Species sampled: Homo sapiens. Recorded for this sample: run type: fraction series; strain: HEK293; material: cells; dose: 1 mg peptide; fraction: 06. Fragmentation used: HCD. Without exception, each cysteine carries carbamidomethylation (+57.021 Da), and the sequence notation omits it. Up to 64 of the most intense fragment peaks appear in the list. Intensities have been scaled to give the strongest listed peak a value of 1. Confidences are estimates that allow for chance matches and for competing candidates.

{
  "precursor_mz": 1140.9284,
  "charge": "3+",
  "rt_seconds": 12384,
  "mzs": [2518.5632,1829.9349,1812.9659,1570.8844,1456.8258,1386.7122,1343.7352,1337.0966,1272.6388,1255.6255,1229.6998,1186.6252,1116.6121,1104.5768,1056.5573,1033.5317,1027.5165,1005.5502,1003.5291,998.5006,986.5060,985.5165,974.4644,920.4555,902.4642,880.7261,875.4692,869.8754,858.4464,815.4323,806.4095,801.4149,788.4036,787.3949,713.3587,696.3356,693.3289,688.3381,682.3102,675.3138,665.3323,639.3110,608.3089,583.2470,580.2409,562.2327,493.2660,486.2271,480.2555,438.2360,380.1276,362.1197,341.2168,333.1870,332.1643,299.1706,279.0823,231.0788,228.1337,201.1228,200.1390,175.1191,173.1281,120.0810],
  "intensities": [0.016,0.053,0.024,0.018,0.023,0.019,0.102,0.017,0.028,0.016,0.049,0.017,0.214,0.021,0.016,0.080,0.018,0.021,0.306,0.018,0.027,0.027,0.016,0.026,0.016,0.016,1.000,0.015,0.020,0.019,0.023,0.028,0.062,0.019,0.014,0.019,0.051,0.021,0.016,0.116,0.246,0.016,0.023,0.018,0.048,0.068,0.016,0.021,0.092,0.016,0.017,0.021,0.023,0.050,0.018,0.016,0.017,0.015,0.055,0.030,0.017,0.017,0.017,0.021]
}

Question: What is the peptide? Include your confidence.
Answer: SLMM[Oxidation]TIINLAQNFVGSNNLNLLQPIGQFGTR
Estimated confidence: 0.90
Other contenders: SLM[Oxidation]MTIINLAQNFVGSNNLNLLQPIGQFGTR (0.10)

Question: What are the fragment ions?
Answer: y1+ +R 175.1191 | y3+ +GT 333.1870 | y4+ +F 480.2555 | y5+ +Q 608.3089 | y6+ +G 665.3323 | y8+ +PI 875.4692 | y8++ 438.2360 | y9+ +Q 1003.5291 | y10+ +L 1116.6121 | y11+ +L 1229.6998 | y12+ +N 1343.7352 | y13+ +L 1456.8258 | y14+ +N 1570.8844 | b2+ +SL 201.1228 | b3+ +M 332.1643 | b5+ +M[Oxidation]T 580.2409 | b6+ +I 693.3289 | b7+ +I 806.4095 | b8+ +N 920.4555 | b9+ +L 1033.5317 | b10+ +A 1104.5768 | y8-NH3+ 858.4464 | y9-H2O+ 985.5165 | y9-NH3+ 986.5060 | y9-H2O++ 493.2660 | b5-H2O+ 562.2327 | b6-H2O+ 675.3138 | b7-H2O+ 788.4036 | a2+ 173.1281 | a9+ 1005.5502 | IN-CO internal 200.1390 | IN internal 228.1337 | MM[Oxidation] internal 279.0823 | NLA internal 299.1706 | IIN internal 341.2168 | MM[Oxidation]T-H2O internal 362.1197 | MM[Oxidation]T internal 380.1276 | imm(F) 120.0810

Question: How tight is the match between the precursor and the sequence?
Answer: We calculate m/z 1140.9304, so the error is -1.8 ppm.

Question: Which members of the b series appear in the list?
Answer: b2, b3, b5, b6, b7, b8, b9 and b10.

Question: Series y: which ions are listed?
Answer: y1, y3, y4, y5, y6, y8, y9, y10, y11, y12, y13 and y14.